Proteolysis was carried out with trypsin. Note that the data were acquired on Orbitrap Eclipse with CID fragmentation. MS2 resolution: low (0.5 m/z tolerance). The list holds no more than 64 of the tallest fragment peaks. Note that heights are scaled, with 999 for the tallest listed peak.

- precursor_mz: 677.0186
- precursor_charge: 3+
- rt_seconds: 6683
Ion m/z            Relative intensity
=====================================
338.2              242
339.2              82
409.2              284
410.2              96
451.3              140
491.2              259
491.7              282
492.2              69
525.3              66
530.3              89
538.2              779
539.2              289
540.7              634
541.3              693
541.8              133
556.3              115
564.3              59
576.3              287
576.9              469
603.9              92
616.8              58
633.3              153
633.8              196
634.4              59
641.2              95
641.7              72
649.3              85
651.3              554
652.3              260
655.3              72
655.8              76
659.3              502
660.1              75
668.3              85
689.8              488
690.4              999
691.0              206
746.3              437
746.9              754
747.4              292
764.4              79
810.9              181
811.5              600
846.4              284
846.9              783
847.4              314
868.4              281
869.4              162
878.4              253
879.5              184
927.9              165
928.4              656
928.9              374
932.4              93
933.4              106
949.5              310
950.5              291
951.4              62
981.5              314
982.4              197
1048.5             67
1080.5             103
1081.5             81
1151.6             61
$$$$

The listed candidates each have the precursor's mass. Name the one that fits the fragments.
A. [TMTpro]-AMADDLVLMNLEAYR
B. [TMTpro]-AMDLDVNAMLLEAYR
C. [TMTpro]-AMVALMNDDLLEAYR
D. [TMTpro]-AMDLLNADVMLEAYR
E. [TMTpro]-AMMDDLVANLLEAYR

E = [TMTpro]-AMMDDLVANLLEAYR. Matched ions (b and y): 4 for A, 8 for B, 6 for C, 4 for D and 13 for E.

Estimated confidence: 99%
Annotation:
b10 2+: 690.4
b13 2+: 846.9
y4: 538.2
b11 2+: 746.9
b7 2+: 541.3
b14 2+: 928.4
y5: 651.3
b6: 981.5
y8: 949.5
y4 13C: 539.2
b8 2+: 576.3
y3: 409.2
b5: 868.4
y5 13C: 652.3
y7: 878.4
y2: 338.2
b6 13C: 982.4
y7 13C: 879.5
b12 2+: 810.9
b5 13C: 869.4
b9 2+ or y5-H2O: 633.3
b7: 1080.5
y3 13C: 410.2
y8-NH3: 932.4
b7 13C: 1081.5
y6: 764.4
y9: 1048.5
y9 2+: 525.3
b8: 1151.6